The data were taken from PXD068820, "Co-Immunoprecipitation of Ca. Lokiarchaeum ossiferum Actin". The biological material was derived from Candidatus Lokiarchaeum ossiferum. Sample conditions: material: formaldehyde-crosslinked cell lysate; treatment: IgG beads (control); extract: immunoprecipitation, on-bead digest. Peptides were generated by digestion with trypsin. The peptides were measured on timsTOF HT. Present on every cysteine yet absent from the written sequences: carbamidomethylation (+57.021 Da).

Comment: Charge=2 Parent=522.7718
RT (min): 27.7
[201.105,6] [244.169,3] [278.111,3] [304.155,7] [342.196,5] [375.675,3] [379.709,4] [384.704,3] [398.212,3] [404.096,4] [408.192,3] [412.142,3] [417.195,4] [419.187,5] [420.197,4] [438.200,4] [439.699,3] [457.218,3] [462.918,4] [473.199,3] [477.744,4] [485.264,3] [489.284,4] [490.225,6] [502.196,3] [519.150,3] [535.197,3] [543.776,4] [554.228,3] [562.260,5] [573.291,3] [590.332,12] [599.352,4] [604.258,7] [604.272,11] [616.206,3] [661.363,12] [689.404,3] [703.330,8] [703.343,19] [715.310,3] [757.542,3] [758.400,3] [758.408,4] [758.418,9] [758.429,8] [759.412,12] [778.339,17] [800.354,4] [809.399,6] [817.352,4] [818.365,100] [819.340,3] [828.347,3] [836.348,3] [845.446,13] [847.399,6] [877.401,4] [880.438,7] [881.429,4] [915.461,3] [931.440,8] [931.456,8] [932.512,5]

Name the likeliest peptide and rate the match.
LIDVNADER
Estimated probability: 99%
Lower-ranked matches: none

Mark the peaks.
419.187 -> y3, 490.225 -> y4, 604.272 -> y5, 703.343 -> y6, 818.365 -> y7, 931.440 -> y8, 342.196 -> b3, 473.199 -> y4-NH3, 800.354 -> y7-H2O, 457.218 -> y8-H2O++

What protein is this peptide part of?
Small ribosomal subunit protein uS10 (rps10, A0ABY6HK25), residues 72 to 80.

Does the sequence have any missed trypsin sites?
The peptide contains none.

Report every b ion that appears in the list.
b3.